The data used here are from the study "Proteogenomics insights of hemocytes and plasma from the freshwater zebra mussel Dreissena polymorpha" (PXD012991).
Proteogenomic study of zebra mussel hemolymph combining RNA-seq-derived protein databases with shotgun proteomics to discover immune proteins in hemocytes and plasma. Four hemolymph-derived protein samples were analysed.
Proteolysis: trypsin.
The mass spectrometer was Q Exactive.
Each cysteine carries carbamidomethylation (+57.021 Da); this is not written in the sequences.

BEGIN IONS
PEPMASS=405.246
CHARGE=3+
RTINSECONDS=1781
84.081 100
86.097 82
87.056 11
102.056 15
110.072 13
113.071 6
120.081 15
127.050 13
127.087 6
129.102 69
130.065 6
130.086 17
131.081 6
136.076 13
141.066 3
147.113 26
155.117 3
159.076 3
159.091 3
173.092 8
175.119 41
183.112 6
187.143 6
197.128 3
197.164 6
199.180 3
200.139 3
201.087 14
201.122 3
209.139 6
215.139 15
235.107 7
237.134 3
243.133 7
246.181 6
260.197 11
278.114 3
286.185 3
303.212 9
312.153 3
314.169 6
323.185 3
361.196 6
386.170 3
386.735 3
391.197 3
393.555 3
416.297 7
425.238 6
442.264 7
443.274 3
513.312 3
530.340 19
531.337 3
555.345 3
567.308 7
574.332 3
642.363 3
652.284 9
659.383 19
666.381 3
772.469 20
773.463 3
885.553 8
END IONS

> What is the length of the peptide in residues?
10 residues long.

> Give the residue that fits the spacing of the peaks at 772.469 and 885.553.
The spacing of 113.084 matches leucine or isoleucine (L/I), whose residue mass is 113.084.

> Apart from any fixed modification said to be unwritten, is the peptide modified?
The answer is no.

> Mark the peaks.
175.12: y1+ +R, 303.21: y2+ +K, 416.30: y3+ +L, 530.34: y4+ +N, 659.38: y5+ +E, 772.47: y6+ +L, 386.74: y6++, 885.55: y7+ +L, 443.27: y7++, 200.14: b2+ +KA, 442.26: b4+ +EL, 555.35: b5+ +L, 286.19: y2-NH3+, 513.31: y4-NH3+, 642.36: y5-NH3+, 183.11: b2-NH3+, 312.15: b3-NH3+, 425.24: b4-NH3+, 666.38: b6-H2O+, 314.17: internal AEL, 84.08: Imm-K-NH3, 86.10: Imm-L/I, 87.06: Imm-N, 102.06: Imm-E

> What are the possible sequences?
KAELLENLKR
Confidence: high

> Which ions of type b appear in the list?
b2, b4 and b5.

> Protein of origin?
SMC hinge domain-containing protein (DPMN_121292, A0A9D4GPU6), residues 464 to 473.

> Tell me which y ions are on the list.
y1, y2, y3, y4, y5, y6 and y7.

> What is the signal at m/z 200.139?
The ion observed at m/z 200.139 is b2+. It represents the first 2 residues (KA), charge 1+.